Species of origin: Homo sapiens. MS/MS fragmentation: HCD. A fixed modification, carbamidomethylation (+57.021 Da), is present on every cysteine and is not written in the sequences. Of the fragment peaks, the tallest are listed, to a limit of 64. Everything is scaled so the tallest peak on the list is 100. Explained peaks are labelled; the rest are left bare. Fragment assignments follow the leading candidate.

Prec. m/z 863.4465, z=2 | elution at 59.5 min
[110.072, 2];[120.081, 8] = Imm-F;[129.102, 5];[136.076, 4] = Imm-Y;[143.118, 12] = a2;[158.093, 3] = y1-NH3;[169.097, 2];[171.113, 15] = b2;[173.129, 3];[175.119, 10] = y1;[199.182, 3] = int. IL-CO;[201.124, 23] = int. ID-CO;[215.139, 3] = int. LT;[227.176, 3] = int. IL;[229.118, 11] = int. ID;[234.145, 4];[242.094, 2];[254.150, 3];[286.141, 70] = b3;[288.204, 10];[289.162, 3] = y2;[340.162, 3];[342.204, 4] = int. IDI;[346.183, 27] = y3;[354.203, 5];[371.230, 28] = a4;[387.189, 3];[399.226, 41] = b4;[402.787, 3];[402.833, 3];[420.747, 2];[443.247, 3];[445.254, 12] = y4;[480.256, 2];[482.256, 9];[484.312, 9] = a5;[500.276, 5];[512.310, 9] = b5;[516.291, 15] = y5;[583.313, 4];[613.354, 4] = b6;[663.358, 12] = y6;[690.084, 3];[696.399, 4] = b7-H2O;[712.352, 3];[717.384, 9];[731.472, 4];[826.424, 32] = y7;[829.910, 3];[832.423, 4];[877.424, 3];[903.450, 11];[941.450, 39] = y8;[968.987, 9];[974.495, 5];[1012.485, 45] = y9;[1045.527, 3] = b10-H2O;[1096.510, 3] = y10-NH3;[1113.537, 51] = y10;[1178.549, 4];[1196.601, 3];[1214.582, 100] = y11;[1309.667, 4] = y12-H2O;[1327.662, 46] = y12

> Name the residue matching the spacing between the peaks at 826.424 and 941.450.
A residue mass of 115.027, that of aspartate (D), matches the observed gap of 115.026.

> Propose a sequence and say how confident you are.
GIDILTTADYFAVGNR (very strong)